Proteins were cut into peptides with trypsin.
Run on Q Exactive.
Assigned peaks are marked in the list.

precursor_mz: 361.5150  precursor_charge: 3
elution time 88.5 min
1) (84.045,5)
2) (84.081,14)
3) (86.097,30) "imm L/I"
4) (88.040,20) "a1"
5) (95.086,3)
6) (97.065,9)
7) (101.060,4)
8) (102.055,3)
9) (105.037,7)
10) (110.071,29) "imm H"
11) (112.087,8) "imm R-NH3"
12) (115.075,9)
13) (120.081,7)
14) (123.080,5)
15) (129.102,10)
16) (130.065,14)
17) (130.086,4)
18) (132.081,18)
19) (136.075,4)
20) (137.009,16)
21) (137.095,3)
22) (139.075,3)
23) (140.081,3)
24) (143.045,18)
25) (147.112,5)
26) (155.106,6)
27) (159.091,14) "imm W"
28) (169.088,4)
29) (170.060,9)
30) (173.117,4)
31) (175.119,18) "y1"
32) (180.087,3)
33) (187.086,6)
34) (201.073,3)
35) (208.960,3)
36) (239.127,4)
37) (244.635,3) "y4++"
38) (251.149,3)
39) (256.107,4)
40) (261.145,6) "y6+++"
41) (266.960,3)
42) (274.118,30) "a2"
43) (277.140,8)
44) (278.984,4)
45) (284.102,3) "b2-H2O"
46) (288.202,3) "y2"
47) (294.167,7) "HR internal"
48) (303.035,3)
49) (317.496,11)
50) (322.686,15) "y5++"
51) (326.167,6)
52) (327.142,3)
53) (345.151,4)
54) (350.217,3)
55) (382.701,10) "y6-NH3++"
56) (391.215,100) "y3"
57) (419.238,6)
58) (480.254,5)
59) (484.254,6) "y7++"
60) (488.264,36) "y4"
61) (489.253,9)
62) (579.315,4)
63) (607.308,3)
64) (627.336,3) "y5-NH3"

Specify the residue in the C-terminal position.
Arginine, R.

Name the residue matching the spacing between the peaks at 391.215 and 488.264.
For a gap of 97.049, the match is proline (P), with residue mass 97.053.

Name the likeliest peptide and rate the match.
DWHRPCLR - very strong, 99%